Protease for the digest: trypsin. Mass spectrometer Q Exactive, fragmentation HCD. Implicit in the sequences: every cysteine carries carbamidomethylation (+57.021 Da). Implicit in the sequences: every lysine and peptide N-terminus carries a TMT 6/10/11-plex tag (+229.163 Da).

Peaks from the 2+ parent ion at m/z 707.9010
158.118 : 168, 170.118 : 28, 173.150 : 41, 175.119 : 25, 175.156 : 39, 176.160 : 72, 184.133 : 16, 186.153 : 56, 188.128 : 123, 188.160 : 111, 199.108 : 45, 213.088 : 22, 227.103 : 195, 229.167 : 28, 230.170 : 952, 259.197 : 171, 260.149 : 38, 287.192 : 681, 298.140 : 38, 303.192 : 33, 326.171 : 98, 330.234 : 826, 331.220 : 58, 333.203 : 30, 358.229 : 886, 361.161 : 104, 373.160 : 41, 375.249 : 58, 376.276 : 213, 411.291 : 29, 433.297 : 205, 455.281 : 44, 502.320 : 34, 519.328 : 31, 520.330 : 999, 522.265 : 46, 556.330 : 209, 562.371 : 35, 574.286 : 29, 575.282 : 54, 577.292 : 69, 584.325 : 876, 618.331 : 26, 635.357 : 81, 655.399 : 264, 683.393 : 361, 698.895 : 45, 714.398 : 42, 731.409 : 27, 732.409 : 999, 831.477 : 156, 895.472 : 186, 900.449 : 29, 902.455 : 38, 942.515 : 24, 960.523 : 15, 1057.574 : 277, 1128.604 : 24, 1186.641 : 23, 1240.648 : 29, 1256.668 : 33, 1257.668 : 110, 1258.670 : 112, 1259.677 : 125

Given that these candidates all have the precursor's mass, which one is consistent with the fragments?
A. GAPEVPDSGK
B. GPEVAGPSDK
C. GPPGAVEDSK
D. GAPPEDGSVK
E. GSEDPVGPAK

Answer: A

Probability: 0.99
Peaks accounted for:
| m/z | ion |
|---|---|
| 376.276 | y1 |
| 433.297 | y2 |
| 520.330 | y3 |
| 635.357 | y4 |
| 732.409 | y5 |
| 831.477 | y6 |
| 960.523 | y7 |
| 1057.574 | y8 |
| 1128.604 | y9 |
| 287.192 | b1 |
| 358.229 | b2 |
| 455.281 | b3 |
| 584.325 | b4 |
| 683.393 | b5 |
| 895.472 | b7 |
| 502.320 | y3-H2O |
| 618.331 | y4-NH3 |
| 714.398 | y5-H2O |
| 942.515 | y7-H2O |
| 259.197 | a1 |
| 330.234 | a2 |
| 556.330 | a4 |
| 655.399 | a5 |
| 698.895 | parent-H2O^2+ |
| 199.108 | PE-CO internal |
| 213.088 | PD internal |
| 227.103 | PE internal |
| 298.140 | APE internal |
| 326.171 | PEV internal |
| 230.170 | intact tag |